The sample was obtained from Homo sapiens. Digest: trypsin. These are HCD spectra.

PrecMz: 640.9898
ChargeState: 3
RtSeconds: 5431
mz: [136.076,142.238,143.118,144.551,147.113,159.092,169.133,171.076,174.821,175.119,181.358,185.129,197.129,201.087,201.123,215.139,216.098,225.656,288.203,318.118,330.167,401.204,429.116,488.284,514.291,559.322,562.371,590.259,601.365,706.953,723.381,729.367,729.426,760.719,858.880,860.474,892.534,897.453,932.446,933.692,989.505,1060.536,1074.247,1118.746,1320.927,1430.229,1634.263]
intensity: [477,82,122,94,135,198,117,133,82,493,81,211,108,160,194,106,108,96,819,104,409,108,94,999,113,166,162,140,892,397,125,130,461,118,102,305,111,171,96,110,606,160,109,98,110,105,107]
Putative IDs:
* LTDLASQMAEMQLAELR via the M+1 peak [90%]
Bond coverage: 12 of 16
Stretches of unproven order: L1-T2, L4-A5, S6-Q7, A14-E15
Explained peaks: y1 175.119; y2 288.203; y4 488.284; y5 601.365; y6 729.426; y7 860.474; y8 989.505; y9 1060.536; b2 215.139; b3 330.167; b5 514.291; b7 729.367; b2-H2O 197.129; internal LA 185.129; internal AE 201.087; internal SQ 216.098; internal TDLA 401.204